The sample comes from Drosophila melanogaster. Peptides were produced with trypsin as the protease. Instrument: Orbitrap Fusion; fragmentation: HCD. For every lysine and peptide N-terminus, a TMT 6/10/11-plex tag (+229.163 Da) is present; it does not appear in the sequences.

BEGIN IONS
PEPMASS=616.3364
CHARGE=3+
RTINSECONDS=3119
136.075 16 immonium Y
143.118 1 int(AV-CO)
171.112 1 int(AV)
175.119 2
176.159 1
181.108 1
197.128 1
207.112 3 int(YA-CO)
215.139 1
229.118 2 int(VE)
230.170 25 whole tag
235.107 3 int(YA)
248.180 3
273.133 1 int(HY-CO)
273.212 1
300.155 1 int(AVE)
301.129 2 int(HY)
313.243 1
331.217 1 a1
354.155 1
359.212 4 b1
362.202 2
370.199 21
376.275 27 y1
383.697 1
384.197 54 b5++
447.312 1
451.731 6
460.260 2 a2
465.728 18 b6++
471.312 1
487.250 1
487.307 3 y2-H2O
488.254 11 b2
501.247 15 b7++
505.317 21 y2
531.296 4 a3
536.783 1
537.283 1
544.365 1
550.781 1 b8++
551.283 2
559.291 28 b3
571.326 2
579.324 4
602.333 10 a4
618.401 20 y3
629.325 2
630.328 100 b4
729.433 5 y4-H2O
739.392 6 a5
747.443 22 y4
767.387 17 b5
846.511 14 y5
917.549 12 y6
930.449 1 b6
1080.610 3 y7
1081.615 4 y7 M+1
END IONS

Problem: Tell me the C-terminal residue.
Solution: K = lysine.

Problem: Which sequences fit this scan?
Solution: EEAAHYAVELEK
Match probability: 0.99

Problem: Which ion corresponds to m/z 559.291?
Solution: The signal at m/z 559.291 corresponds to b3, namely the first 3 residues (EEA), charge 1+.

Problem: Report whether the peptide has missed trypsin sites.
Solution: None.

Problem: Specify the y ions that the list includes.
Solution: y1, y2, y3, y4, y5, y6 and y7.